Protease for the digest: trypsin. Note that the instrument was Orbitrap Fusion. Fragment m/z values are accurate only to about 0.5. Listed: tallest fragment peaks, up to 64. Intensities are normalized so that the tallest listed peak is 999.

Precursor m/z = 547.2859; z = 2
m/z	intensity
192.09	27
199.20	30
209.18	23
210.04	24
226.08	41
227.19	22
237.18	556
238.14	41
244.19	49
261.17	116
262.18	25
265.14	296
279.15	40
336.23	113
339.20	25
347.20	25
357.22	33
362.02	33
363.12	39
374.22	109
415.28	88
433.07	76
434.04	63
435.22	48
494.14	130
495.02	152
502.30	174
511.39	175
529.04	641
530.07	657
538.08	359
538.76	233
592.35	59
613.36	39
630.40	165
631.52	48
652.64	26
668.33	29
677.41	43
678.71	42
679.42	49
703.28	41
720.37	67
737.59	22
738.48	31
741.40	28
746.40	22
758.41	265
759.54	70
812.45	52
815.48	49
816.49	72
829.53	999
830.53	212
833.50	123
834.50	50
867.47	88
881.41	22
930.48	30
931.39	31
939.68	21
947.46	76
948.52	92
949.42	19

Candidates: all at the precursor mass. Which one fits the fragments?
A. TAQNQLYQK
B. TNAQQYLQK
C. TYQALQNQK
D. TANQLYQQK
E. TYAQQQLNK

TYAQQQLNK (E).

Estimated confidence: 0.99
Labelled peaks: 261.17: y2 | 374.22: y3 | 502.30: y4 | 630.40: y5 | 758.41: y6 | 829.53: y7 | 415.28: y7(2+) | 265.14: b2 | 336.23: b3 | 592.35: b5 | 720.37: b6 | 833.50: b7 | 947.46: b8 | 244.19: y2-NH3 | 357.22: y3-NH3 | 613.36: y5-NH3 | 741.40: y6-NH3 | 812.45: y7-NH3 | 703.28: b6-NH3 | 815.48: b7-H2O | 816.49: b7-NH3 | 930.48: b8-NH3 | 237.18: a2 | 538.08: p-H2O(2+) | 631.52: y5 M+1 | 759.54: y6 M+1 | 830.53: y7 M+1 | 834.50: b7 M+1